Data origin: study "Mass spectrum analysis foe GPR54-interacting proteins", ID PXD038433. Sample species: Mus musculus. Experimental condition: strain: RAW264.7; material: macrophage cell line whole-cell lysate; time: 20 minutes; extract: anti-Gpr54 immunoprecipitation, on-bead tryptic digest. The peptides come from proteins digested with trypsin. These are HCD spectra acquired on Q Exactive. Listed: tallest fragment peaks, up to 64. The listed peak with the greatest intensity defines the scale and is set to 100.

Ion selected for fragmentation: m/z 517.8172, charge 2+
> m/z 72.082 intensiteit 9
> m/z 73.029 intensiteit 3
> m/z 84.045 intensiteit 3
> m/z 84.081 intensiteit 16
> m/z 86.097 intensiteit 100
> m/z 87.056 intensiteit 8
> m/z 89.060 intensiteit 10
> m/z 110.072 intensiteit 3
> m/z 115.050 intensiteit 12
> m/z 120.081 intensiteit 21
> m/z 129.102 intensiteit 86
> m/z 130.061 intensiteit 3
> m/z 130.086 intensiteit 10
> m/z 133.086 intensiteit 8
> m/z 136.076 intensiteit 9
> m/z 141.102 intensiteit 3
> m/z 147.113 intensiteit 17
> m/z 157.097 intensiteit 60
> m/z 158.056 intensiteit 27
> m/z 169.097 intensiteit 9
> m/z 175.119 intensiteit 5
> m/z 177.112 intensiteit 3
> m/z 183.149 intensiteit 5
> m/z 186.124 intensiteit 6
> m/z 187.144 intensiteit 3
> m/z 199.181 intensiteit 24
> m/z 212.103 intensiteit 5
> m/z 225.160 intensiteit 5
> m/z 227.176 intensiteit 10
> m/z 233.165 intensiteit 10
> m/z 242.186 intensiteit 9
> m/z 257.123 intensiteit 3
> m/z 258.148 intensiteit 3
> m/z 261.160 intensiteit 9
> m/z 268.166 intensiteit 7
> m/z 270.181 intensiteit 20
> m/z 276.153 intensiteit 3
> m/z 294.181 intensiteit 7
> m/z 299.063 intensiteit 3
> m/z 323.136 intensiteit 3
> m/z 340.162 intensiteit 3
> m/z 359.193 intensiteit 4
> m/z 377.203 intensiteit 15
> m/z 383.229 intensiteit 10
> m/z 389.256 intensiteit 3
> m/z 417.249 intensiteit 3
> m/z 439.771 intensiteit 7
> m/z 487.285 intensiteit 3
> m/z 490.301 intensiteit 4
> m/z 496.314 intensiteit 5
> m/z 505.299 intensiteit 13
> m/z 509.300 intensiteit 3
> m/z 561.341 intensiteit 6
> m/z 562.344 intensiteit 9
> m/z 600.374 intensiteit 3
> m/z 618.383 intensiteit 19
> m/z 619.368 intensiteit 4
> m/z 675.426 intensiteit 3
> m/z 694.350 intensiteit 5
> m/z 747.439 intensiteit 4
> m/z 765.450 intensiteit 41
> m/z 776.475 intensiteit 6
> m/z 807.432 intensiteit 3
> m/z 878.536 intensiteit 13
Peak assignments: imm(E-H2O) 84.045, imm(K-NH3) 84.081, imm(L/I) 86.097, imm(F) 120.081, a1 129.102, y1-NH3 130.086, y1 147.113, b1 157.097, int(LF-CO) 233.165, a2 242.186, y2-H2O 258.148, int(LF) 261.160, b2 270.181, y2 276.153, y3-H2O 359.193, y3 377.203, y6^2 383.229, a3 389.256, b3 417.249, y7^2 439.771, y4-H2O 487.285, int(FLKT) 490.301, y4 505.299, precursor-NH3^2 509.300, y5-H2O 600.374, y5 618.383, y6-H2O 747.439, y6 765.450, y7 878.536
Peptide: (carb)-LLFLKTEK
ID confidence: 90%
Elemental formula: C49H83N11O13 | Theoretical neutral mass: 1033.6172 Da | Precursor mass error: +2.6 ppm | Explained intensity: 68% | Backbone bonds with an ion: 7 of 7 | Protein's organism: Mus musculus | Order not shown by the fragments: none